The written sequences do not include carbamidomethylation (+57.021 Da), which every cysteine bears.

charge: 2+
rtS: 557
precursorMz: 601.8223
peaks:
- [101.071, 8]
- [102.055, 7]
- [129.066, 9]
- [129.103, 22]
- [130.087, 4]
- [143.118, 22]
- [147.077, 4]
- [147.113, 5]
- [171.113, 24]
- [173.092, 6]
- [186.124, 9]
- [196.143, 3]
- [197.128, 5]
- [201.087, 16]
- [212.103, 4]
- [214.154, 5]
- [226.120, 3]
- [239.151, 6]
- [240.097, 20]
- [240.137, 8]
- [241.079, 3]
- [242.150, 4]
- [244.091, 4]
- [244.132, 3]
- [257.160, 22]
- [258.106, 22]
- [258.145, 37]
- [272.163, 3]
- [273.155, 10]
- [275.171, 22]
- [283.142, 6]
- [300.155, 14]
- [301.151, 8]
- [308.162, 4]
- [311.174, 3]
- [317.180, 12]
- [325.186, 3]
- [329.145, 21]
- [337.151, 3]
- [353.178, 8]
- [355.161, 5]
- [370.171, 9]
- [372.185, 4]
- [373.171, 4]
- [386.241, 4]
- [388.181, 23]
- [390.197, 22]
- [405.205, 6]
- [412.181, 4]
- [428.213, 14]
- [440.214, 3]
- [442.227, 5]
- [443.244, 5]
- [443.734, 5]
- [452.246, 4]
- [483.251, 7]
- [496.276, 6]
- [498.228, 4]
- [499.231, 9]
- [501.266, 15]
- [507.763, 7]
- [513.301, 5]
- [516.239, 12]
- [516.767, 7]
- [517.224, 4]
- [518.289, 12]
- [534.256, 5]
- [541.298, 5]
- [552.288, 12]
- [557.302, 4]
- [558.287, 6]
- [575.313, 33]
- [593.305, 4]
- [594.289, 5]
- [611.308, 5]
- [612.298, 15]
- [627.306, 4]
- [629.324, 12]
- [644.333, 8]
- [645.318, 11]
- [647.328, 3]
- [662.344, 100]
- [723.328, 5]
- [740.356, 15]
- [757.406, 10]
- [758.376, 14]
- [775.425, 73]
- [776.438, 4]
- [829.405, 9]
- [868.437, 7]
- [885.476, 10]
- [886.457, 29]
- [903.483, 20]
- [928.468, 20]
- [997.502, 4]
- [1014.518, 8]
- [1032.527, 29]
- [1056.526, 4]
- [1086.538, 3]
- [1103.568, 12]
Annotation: 147.11 y1; 275.17 y2; 390.20 y3; 518.29 y4; 575.31 y5; 662.34 y6; 775.43 y7; 903.48 y8; 452.25 y8(2+); 1032.53 y9; 516.77 y9(2+); 1103.57 y10; 552.29 y10(2+); 171.11 b2; 300.16 b3; 428.21 b4; 541.30 b5; 928.47 b9; 1056.53 b10; 129.10 y1-H2O; 130.09 y1-NH3; 257.16 y2-H2O; 258.15 y2-NH3; 372.19 y3-H2O; 373.17 y3-NH3; 501.27 y4-NH3; 557.30 y5-H2O; 558.29 y5-NH3; 644.33 y6-H2O; 645.32 y6-NH3; 885.48 y8-H2O; 886.46 y8-NH3; 443.24 y8-H2O(2+); 443.73 y8-NH3(2+); 1014.52 y9-H2O; 507.76 y9-H2O(2+); 1086.54 y10-NH3; 611.31 b6-NH3; 143.12 a2; 272.16 a3; 513.30 a5; 593.31 prec-NH3(2+); 173.09 internal AE-CO; 186.12 internal GK; 201.09 internal AE; 214.15 internal QL-CO; 240.10 internal EQ-H2O; 242.15 internal QL; 244.09 internal DQ; 258.11 internal EQ; 273.16 internal SGK; 301.15 internal GKD; 329.15 internal AEQ; 386.24 internal LSGK; 388.18 internal SGKD; 442.23 internal AEQL; 101.07 imm Q; 102.06 imm E
Proposed peptides:
#1 VAEQLSGKDQK [99%]
PTMs: none
Chemical formula: C50H87N15O19
Share of listed intensity explained: 76%
Backbone bonds with an ion: 10 of 10
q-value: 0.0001
From protein: Semen coagulum protein (SVP200, A0A7M1IL81)
Position in protein: 895-905
Organism: Oryctolagus cuniculus
Neutral mass: 1201.630 Da
Order not fixed by the main ion series: none

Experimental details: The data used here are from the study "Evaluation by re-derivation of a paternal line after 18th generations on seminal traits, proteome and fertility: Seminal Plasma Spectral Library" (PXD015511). Derived from Oryctolagus cuniculus. Enzyme: trypsin. Spectra from TripleTOF 5600.